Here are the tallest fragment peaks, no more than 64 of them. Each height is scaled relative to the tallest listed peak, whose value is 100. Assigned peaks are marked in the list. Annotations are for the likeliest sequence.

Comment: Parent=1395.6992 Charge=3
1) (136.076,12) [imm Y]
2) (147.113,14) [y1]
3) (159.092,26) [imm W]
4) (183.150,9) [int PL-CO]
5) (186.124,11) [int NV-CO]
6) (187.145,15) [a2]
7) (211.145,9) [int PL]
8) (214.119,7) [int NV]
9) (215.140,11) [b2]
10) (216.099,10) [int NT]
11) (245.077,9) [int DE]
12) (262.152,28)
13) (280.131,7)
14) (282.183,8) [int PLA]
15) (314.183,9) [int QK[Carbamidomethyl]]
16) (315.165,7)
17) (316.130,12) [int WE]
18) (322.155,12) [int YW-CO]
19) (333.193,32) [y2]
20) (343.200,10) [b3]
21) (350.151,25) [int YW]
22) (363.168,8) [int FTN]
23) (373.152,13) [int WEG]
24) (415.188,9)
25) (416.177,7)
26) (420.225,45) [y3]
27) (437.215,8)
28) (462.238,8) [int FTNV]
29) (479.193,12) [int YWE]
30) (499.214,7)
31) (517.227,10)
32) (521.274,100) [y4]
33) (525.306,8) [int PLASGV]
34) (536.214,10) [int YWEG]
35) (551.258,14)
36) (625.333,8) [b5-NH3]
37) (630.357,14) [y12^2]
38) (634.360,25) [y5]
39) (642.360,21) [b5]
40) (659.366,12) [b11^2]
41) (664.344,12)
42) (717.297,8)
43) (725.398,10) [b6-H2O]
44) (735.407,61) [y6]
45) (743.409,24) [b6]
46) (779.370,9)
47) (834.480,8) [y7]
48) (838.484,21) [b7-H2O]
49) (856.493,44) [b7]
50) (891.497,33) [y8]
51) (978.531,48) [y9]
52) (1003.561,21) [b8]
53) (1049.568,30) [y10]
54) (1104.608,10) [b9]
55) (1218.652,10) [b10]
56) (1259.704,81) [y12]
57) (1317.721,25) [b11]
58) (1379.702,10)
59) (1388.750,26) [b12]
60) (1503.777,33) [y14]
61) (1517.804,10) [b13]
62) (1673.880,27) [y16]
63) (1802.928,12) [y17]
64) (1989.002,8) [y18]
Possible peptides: {"TIQK[Carbamidomethyl]NTIFTNVAETSDGGVYWEGIDEPLASGVTITSWK": "likely, 75%"}
Neutral mass: 4184.076 Da

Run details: The sample was prepared from Homo sapiens. The digestion used trypsin. The measurements used Q Exactive as the mass spectrometer and HCD for fragmentation.